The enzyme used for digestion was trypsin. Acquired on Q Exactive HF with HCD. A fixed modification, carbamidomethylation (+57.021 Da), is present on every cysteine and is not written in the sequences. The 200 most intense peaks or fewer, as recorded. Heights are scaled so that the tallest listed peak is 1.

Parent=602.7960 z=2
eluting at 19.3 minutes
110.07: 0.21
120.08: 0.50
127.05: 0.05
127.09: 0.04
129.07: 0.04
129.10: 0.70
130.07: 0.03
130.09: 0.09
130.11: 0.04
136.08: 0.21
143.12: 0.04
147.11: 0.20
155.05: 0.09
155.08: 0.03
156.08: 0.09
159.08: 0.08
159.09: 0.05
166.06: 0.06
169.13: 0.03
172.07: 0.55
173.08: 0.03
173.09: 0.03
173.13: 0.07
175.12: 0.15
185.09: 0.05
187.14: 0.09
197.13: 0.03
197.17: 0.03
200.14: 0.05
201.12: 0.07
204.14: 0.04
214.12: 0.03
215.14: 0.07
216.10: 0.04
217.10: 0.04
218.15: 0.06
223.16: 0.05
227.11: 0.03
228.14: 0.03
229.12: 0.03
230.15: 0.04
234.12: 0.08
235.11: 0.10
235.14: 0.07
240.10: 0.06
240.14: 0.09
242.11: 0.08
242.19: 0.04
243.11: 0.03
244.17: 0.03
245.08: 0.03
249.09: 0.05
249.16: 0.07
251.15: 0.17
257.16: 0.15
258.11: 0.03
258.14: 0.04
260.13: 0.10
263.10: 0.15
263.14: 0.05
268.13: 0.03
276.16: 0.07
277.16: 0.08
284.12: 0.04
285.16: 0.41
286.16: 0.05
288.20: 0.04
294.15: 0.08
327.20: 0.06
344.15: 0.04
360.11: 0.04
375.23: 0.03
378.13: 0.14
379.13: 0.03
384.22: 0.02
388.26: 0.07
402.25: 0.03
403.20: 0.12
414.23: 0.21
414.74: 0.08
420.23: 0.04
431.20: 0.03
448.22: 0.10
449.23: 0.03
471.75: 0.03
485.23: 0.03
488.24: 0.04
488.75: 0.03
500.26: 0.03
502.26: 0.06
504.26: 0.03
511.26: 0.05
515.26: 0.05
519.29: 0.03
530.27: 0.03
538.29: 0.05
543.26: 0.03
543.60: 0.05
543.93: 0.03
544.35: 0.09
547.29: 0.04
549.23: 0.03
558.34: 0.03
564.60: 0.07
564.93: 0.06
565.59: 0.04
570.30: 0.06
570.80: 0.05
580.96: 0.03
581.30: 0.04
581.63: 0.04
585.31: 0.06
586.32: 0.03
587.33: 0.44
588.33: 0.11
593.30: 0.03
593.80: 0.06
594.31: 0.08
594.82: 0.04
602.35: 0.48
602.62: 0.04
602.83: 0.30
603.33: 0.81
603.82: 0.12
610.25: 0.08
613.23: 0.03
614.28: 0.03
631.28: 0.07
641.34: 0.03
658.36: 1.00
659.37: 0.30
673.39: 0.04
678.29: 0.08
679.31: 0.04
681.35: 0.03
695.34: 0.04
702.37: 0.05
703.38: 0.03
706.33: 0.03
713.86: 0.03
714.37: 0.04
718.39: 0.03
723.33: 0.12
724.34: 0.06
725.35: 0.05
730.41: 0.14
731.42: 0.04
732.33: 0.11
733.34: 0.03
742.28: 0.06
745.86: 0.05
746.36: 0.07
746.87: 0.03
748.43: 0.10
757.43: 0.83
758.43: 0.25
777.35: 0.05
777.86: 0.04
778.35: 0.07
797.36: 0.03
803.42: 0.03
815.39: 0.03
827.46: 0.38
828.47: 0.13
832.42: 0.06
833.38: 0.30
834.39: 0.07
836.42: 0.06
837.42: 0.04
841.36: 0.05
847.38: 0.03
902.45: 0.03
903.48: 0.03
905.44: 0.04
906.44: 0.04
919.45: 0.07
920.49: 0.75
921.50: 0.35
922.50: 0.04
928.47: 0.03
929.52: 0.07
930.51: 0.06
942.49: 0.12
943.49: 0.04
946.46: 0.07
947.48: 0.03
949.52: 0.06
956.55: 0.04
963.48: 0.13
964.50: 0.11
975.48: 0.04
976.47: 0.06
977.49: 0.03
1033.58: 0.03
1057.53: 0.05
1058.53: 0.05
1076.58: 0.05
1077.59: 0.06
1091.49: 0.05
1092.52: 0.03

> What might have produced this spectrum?
FDDPGEGVAVAK
Posterior probability: 0.99

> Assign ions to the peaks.
imm F (120.08) | y1-H2O (129.10) | y1-NH3 (130.09) | y1-H2O M+1 (130.11) | y1 (147.11) | y2-H2O (200.14) | y2-NH3 (201.12) | y2 (218.15) | a2 (235.11) | b2 (263.10) | b3 (378.13) | b3 M+1 (379.13) | y4 (388.26) | y9 2+ (414.23) | y9 2+ M+1 (414.74) | y10 2+ (471.75) | y6 (544.35) | precursor-H2O 2+ (593.80) | precursor-H2O 2+ M+1 (594.31) | y7 (673.39) | y8 (730.41) | y8 M+1 (731.42) | y9 (827.46) | y9 M+1 (828.47) | y10 (942.49) | y10 M+1 (943.49) | y11 (1057.53) | y11 M+1 (1058.53)
Likely interfering peptide: GNIYVAGQNIR (2+), giving b2 (172.07) | y1 (175.12) | b3 (285.16) | y2 (288.20) | y3 (402.25) | b4 (448.22) | b5 (547.29) | y5 (587.33) | y6 (658.36) | y7 (757.43) | y8 (920.49) | y9 (1033.58)